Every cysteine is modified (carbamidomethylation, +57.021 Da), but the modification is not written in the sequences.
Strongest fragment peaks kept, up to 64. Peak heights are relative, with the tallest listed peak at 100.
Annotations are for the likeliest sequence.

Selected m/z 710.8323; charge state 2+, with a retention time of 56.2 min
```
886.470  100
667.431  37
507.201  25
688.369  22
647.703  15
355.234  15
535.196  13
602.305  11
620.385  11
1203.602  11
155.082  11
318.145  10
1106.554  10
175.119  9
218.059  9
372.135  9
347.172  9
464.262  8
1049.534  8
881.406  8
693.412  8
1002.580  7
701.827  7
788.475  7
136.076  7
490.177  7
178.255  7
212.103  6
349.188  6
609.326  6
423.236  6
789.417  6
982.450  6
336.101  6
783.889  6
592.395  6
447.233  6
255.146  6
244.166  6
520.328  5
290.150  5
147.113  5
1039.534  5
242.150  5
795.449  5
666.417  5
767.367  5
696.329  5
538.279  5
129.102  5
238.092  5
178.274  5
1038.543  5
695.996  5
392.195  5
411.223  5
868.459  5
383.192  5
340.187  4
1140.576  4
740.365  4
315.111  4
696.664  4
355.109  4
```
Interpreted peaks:
y1	147.11
y3	349.19
y6	688.37
y7	789.42
y8	886.47
y9	1049.53
y10	1106.55
y11	1203.60
y11^2	602.31
b2	218.06
b3	315.11
b4	372.14
b5	535.20
y1-18	129.10
y8-18	868.46
a5	507.20
prec-18^2	701.83
internal GPG	212.10
internal PGY	318.15
internal PLE	340.19
internal PLEA	411.22
internal PTPLEA	609.33
immonium Y	136.08
Putative peptide: CGPGYPTPLEAMK
Match confidence: 0.99
Not ruled out: none
Modifications: only the fixed ones; Elemental formula: C62H97N15O19S2; Precursor mass error: -1.8 ppm; Intensity explained: 50%; Protein's organism: Mus musculus
Looks chimeric with: AVRPPVPAVDFTNTQEAYR, 3+, precursor 711.03. Ions: y1 175.12, b6 620.39, y6 767.37, b8 788.48, y7 881.41

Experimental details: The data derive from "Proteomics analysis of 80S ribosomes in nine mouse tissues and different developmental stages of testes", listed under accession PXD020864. The sample was taken from Mus musculus. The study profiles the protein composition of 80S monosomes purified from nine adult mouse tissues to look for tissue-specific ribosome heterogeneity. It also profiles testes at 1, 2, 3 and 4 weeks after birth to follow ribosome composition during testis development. Conditions of this sample: material: liver; time: adult; extract: 80S ribosome (monosome) proteins. Digested with trypsin. Mass spectrometer: Orbitrap Fusion Lumos. Fragmentation method: HCD.